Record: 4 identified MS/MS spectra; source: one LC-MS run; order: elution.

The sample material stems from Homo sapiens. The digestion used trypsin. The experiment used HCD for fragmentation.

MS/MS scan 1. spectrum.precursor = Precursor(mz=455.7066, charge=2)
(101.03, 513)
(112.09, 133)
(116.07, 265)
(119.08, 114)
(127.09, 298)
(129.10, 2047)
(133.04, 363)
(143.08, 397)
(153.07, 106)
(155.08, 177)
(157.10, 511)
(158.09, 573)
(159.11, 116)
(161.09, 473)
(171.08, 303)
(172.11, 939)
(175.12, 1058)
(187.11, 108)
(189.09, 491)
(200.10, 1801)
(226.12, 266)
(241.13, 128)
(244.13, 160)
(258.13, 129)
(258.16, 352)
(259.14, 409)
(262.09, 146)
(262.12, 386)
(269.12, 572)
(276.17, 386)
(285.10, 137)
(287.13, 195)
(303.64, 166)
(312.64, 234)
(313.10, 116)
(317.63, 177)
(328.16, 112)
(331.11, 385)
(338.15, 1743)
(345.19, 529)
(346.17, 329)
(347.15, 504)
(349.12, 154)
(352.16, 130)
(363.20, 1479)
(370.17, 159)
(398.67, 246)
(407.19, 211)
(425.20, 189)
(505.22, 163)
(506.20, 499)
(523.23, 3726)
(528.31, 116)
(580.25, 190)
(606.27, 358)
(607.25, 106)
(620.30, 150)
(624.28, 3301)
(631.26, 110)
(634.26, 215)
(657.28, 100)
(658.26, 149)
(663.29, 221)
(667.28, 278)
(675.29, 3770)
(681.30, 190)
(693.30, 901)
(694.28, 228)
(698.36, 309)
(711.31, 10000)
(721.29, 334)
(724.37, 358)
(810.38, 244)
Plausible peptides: {"[+43.0058]-GVSTC[+57.0215]STR": 0.99}
PTMs: carbamylation on the N-terminus and carbamidomethylation on C5
Calculated mass: 909.3974 Da
Cleavages seen: 7 of 7
Protein: Keratin, type I cytoskeletal 13 (KRT13, P13646)
Labelled peaks: y1 175.12, y2 276.17, y3 363.20, y4 523.23, y4^2 262.12, y5 624.28, y5^2 312.64, y6 711.31, y7 810.38, b1 101.03, b2 200.10, b3 287.13, y1-NH3 158.09, y2-H2O 258.16, y3-H2O 345.19, y3-NH3 346.17, y4-H2O 505.22, y4-NH3 506.20, y5-H2O 606.27, y5-NH3 607.25, y5-H2O^2 303.64, y6-H2O 693.30, y6-NH3 694.28, y6-H2O^2 347.15, b3-H2O 269.12, b4-H2O 370.17, a2 172.11, a3 259.14, int. VS-CO 159.11, int. ST-CO 161.09, int. ST-H2O 171.08, int. VS 187.11, int. ST 189.09, int. TC[+57.0215] 262.09, int. STC[+57.0215]-H2O 331.11, int. STC[+57.0215] 349.12, imm(R-NH3) 112.09, imm(C(cam)) 133.04

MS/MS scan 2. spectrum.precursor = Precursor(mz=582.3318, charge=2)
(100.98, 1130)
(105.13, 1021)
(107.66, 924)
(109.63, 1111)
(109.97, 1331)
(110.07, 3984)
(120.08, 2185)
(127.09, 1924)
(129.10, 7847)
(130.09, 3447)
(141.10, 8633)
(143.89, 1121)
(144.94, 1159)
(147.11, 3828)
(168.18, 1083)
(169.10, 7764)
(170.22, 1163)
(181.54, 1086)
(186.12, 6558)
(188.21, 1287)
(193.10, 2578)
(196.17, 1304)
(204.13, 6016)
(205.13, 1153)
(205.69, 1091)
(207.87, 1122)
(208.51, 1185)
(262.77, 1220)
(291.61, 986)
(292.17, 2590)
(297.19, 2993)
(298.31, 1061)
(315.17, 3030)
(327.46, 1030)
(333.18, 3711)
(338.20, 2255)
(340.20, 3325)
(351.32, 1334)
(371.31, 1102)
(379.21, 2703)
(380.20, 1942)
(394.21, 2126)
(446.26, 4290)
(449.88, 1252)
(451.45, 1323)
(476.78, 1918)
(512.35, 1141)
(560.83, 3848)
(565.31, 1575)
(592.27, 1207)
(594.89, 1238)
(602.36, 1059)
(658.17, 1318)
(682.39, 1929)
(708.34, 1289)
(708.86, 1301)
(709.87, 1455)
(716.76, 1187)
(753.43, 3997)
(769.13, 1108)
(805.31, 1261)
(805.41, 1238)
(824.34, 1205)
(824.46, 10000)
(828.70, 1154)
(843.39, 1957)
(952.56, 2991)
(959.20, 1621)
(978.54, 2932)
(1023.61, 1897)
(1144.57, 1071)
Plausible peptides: {"[+43.0058]-PAKAAVHLEGK": 0.99}
PTMs: carbamylation on the N-terminus
Calculated mass: 1162.6459 Da
Cleavages seen: 10 of 10
Protein: Vinculin (VCL, P18206)
Labelled peaks: y1 147.11, y2 204.13, y3 333.18, y4 446.26, y5^2 292.17, y6 682.39, y7 753.43, y8 824.46, y9 952.56, y9^2 476.78, y10 1023.61, b3 340.20, y1-H2O 129.10, y1-NH3 130.09, y2-H2O 186.12, y3-H2O 315.17, y5-H2O 565.31, b4-NH3 394.21, int. AAVH 379.21, imm(H) 110.07

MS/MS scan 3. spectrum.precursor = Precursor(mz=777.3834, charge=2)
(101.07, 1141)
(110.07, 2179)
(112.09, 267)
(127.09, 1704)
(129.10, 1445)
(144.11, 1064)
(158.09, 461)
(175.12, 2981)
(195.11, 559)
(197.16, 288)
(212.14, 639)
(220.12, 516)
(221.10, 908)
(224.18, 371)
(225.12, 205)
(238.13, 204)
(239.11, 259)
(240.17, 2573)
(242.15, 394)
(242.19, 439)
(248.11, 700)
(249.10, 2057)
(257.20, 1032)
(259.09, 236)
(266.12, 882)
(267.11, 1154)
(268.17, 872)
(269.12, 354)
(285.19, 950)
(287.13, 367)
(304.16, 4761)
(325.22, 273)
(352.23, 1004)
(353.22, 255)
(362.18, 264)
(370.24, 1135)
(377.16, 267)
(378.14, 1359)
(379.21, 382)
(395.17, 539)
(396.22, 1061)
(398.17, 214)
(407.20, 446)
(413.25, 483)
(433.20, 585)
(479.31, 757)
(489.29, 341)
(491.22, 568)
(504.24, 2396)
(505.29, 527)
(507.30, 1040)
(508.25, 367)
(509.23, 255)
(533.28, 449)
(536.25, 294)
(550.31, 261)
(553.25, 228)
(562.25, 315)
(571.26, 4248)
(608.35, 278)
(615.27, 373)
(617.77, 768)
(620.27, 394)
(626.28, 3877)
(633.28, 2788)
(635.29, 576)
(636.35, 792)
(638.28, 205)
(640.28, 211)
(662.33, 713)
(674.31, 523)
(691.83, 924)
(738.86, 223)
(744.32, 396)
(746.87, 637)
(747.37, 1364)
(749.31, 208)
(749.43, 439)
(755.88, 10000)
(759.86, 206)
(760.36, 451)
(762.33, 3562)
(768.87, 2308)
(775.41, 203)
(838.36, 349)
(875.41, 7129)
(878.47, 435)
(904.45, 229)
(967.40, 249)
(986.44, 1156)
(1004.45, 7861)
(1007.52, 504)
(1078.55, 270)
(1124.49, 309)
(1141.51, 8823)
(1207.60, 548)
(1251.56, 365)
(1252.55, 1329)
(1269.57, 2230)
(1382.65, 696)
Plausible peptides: {"[+43.0058]-KLQHELEEAEER": 0.99}
PTMs: carbamylation on the N-terminus
Calculated mass: 1552.7481 Da
Cleavages seen: 11 of 11
Labelled peaks: y1 175.12, y2 304.16, y3 433.20, y4 504.24, y5 633.28, y6 762.33, y7 875.41, y8 1004.45, y9 1141.51, y9^2 571.26, y10 1269.57, y10^2 635.29, y11 1382.65, y11^2 691.83, b2 285.19, b3 413.25, b4 550.31, y1-NH3 158.09, y2-NH3 287.13, y5-H2O 615.27, y6-H2O 744.32, y8-H2O 986.44, y9-NH3 1124.49, y9-H2O^2 562.25, y10-H2O 1251.56, y10-NH3 1252.55, y10-H2O^2 626.28, b2-NH3 268.17, b3-NH3 396.22, b4-NH3 533.28, b5-NH3 662.33, b6-NH3 775.41, b7-NH3 904.45, a1 144.11, a2 257.20, p-NH3^2 768.87, int. QH-CO 238.13, int. HE-CO 239.11, int. LQ 242.15, int. HE-H2O 249.10, int. EE 259.09, int. QH 266.12, int. HE 267.11, int. QHE-H2O 377.16, int. LQH 379.21, int. QHE 395.17, int. LQHE 508.25, int. HELE 509.23, imm(Q) 101.07, imm(H) 110.07, imm(R-NH3) 112.09

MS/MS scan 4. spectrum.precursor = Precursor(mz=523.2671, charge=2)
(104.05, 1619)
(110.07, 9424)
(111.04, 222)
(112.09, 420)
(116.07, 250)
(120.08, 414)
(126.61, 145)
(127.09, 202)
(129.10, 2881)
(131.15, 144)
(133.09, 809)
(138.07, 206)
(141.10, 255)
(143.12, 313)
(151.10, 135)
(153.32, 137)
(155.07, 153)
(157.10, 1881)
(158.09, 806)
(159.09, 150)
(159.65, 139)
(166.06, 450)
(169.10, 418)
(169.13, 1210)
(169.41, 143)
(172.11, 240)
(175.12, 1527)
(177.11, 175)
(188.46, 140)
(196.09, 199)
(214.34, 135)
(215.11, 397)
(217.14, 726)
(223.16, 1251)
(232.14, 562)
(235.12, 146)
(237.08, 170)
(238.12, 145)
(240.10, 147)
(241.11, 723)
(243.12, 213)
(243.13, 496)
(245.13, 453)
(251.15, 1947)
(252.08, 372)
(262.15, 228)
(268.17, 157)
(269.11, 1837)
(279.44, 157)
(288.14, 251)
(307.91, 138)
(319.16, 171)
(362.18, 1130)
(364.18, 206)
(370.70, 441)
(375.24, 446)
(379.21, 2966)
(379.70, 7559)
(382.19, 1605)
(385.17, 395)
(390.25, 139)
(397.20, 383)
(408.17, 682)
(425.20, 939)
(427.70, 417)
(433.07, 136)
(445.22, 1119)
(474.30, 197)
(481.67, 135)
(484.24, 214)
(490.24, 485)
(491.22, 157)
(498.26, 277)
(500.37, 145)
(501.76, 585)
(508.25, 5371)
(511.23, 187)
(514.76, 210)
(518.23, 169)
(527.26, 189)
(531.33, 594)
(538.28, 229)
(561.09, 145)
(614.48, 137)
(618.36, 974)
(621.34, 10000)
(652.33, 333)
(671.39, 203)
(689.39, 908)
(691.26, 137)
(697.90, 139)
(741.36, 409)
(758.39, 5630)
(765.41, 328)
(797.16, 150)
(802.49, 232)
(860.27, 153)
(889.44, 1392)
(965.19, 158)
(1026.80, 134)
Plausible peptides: {"[+43.0058]-LMHLEFGR": 0.99}
PTMs: carbamylation on the N-terminus
Calculated mass: 1044.5175 Da
Cleavages seen: 7 of 7
Protein: Collagen alpha-3(VI) chain (COL6A3, P12111)
Labelled peaks: y1 175.12, y2 232.14, y3 379.21, y4 508.25, y5 621.34, y6 758.39, y6^2 379.70, y7 889.44, y7^2 445.22, b1 157.10, b2 288.14, b3 425.20, b4 538.28, y1-NH3 158.09, y2-NH3 215.11, y3-NH3 362.18, y4-H2O 490.24, y4-NH3 491.22, y6-NH3 741.36, y6-H2O^2 370.70, a1 129.10, a3 397.20, int. HL-CO 223.16, int. MH-CO 241.11, int. LE 243.13, int. HL 251.15, int. MH 269.11, int. MHL 382.19, int. MHLE 511.23, int. HLEF 527.26, imm(M) 104.05, imm(H) 110.07, imm(R-NH3) 112.09, imm(F) 120.08